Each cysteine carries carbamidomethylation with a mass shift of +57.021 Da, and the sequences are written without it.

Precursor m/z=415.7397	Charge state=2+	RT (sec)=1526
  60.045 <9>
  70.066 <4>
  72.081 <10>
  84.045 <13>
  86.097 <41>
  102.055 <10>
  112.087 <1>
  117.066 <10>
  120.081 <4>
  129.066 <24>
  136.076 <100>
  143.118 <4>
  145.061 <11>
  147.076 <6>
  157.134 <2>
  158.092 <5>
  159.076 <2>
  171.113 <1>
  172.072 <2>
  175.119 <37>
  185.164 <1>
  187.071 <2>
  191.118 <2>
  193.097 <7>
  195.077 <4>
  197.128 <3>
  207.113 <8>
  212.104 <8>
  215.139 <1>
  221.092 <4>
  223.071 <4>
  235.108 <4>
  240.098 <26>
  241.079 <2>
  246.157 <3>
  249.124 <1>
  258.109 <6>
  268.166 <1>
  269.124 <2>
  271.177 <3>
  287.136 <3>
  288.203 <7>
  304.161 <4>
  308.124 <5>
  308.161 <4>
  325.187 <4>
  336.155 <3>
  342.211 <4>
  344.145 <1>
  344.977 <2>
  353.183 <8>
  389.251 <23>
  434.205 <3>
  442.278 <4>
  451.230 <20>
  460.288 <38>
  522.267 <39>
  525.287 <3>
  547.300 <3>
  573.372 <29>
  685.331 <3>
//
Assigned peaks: 175.12 (y(1)); 288.20 (y(2)); 389.25 (y(3)); 460.29 (y(4)); 573.37 (y(5)); 258.11 (b(2)); 158.09 (y(1)-NH3); 271.18 (y(2)-NH3); 442.28 (y(4)-H2O); 342.21 (y(6)-H2O++); 240.10 (b(2)-H2O); 241.08 (b(2)-NH3); 353.18 (b(3)-H2O); 102.06 (a(1)); 197.13 (int(TL-H2O)); 215.14 (int(TL)); 84.05 (imm(E-H2O)); 86.10 (imm(L/I)); 112.09 (imm(R-NH3))
Putative peptide: EQLATLR
Estimated confidence: confident
Next best: none
Share of listed intensity explained: 43%; Bond coverage: 5 of 6; Protein match: Non-homologous end joining protein Ku (ku, Q0RCZ8)
Probable second peptide in the scan: SGYAFER (2+, m/z 415.20): 145.06 (b(2)); 304.16 (y(2)); 308.12 (b(3)); 451.23 (y(3)); 522.27 (y(4)); 685.33 (y(5))

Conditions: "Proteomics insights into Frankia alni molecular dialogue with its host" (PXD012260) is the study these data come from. The analysed material came from Frankia alni ACN14a. Sample conditions: strain: ACN14a. The digest was prepared with trypsin. Note that the instrument was Q Exactive.